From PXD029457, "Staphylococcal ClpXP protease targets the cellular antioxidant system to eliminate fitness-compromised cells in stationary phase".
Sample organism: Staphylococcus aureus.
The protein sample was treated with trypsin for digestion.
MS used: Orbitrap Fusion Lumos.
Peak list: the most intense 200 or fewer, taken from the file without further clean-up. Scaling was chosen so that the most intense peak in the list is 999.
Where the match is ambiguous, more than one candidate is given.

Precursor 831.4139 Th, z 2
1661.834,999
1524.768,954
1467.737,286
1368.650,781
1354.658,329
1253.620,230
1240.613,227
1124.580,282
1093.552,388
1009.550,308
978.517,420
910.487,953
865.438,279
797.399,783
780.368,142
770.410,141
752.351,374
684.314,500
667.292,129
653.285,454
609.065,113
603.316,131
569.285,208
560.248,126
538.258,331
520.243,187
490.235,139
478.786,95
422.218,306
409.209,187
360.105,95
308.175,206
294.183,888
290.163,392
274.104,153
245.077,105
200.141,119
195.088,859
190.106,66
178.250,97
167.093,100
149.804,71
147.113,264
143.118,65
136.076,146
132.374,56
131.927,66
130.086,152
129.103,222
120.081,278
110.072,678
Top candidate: HGLNFDLLVDEDFK
How sure: 0.99
Alternatives: none
PTMs: none
Elemental formula: C76H112N18O24
Precursor mass error: +2.1 ppm
Share of listed intensity explained: 91%
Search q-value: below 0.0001
Observed mass: 1660.813 Da
Peaks accounted for: 1661.83 prec | 1524.77 y13 | 910.49 b8 | 294.18 y2 | 195.09 b2 | 797.40 b7 | 1368.65 b12 | 110.07 imm. H | 684.31 b6 | 653.29 y5 | 978.52 y8 | 290.16 b3-H2O | 1093.55 y9 | 752.35 y6 | 538.26 y4 | 1354.66 y11 | 1009.55 b9 | 422.22 b4 | 1467.74 y12 | 1124.58 b10 | 865.44 y7 | 120.08 imm. F | 147.11 y1 | 1253.62 b11 | 1240.61 y10 | 129.10 y1-H2O | 569.29 b5 | 308.18 b3 | 520.24 y4-H2O | 409.21 y3 | 130.09 y1-NH3 | 780.37 b7-NH3 | 490.24 int(LNFD) | 667.29 b6-NH3 | 245.08 int(DE) | 167.09 a2 | 360.11 int(DED)